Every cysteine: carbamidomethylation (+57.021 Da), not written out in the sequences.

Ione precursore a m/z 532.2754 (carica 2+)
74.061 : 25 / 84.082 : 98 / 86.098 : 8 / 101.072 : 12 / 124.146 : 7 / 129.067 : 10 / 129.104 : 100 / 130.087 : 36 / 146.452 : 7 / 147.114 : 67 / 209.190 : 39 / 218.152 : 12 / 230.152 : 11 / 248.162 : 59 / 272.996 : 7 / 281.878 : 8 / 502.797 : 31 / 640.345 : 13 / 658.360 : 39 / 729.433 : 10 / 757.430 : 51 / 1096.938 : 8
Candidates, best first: no confident match
Measured neutral mass: 1062.536 Da

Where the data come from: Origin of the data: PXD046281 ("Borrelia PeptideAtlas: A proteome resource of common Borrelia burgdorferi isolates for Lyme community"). The biological material was derived from Borreliella burgdorferi. Sample details: strain: B31; time: stationary phase; method: Q Exactive.